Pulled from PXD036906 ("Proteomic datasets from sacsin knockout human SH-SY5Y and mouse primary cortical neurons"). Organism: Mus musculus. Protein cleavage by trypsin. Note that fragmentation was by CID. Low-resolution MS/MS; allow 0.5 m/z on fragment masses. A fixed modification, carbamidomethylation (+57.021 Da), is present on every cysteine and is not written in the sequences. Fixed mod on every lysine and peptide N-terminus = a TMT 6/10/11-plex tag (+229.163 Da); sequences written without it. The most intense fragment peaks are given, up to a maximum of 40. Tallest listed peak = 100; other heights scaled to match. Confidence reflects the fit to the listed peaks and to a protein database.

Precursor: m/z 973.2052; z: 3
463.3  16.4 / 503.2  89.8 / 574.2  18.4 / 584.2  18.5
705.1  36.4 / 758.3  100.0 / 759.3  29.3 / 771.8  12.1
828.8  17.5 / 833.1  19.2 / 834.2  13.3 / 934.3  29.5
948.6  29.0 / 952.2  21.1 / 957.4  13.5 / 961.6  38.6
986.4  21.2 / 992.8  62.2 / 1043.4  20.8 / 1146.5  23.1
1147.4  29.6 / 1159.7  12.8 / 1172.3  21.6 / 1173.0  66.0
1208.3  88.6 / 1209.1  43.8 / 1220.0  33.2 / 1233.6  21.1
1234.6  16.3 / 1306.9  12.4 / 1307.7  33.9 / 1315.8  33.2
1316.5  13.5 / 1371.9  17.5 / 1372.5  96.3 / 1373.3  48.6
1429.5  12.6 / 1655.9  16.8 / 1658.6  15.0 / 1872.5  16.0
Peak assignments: 503.2 = y4, 574.2 = y5 +A, 705.1 = y6 +M, 934.3 = y8 +TQ, 758.3 = b5, 1146.5 = b9, 1233.6 = b10 +S, 771.8 = b13^2 +PVL, 1655.9 = b14 +I, 828.8 = b14^2, 992.8 = b17^2 +SQL, 1043.4 = b18^2 +T, 1173.0 = b20^2 +QM, 1208.3 = b21^2 +A, 1315.8 = b23^2 +SQ, 1372.5 = b24^2 +L, 759.3 = b5 iso1, 1234.6 = b10 iso1
Rank 1: SVLTQPGAYSPVLISQLTQMASQLR (prob. 90%)
Precursor error: -0.3 ppm; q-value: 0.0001; Source protein: Protein transport protein Sec16A (Sec16a, E9QAT4); Protein positions: 1847-1871; Protein's organism: Mus musculus; Neutral mass: 2916.594 Da